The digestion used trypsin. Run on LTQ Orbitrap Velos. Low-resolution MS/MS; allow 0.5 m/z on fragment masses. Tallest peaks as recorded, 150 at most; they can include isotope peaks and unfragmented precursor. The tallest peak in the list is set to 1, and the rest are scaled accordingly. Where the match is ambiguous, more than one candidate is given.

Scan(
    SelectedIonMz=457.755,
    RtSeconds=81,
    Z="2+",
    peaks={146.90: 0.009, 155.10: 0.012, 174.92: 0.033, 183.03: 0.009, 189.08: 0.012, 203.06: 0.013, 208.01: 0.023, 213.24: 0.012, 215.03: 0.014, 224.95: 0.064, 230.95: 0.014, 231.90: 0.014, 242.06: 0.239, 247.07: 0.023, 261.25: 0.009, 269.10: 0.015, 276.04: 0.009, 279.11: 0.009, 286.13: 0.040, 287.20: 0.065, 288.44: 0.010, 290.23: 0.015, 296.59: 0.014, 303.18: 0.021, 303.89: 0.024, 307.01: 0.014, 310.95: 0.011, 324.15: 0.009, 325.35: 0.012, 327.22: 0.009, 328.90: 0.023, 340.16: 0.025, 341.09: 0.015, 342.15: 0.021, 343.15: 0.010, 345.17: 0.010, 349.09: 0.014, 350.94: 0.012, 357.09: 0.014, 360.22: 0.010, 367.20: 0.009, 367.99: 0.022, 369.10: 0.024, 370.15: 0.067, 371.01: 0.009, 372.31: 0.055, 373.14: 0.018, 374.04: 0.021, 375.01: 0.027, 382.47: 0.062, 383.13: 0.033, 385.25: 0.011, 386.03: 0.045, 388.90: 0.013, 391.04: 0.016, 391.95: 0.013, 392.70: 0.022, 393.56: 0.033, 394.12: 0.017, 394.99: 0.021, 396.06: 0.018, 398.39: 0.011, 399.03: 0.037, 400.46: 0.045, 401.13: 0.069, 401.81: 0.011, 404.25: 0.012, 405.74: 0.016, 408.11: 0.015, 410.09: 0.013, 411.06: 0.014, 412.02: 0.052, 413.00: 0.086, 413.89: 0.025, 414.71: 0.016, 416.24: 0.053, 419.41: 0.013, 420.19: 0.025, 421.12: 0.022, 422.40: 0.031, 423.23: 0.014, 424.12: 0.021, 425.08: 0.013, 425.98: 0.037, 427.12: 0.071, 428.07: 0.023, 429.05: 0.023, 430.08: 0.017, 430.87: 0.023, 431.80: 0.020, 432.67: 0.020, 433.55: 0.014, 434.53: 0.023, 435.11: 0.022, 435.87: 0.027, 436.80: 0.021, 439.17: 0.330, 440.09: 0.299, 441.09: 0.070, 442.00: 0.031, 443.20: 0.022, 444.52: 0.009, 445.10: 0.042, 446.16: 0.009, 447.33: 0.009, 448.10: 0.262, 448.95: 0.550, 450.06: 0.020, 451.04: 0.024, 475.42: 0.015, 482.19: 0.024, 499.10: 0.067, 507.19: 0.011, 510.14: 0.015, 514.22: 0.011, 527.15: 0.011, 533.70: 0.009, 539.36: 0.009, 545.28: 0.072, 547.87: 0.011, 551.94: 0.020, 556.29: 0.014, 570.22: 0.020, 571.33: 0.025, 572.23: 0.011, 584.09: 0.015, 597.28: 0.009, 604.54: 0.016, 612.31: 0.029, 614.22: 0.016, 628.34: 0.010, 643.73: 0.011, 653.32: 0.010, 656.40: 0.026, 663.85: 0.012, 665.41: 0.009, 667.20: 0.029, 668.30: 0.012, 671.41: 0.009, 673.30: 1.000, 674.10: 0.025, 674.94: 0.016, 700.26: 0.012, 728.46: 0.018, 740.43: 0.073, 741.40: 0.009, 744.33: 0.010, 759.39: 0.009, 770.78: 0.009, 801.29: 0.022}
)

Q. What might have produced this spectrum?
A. IQQELQR (99%)

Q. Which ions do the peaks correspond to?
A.
b2 242.06
y2-NH3 286.13
y2 303.18
a3 342.15
b3 370.15
b3 iso1 371.01
y3 416.24
precursor-H2O++ 448.95
b4-NH3 482.19
y4 545.28
b5 612.31
y5 673.30
b6 740.43
b6 iso1 741.40
y6 801.29

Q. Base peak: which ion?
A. Identity of m/z 673.30: y5 - the last 5 residues (QELQR), charge 1+.

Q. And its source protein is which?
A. Apolipoprotein B-100 (APOB, P04114), residues 2528 to 2534.

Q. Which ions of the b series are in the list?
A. b2, b3, b5 and b6.

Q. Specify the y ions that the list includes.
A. y2, y3, y4, y5 and y6.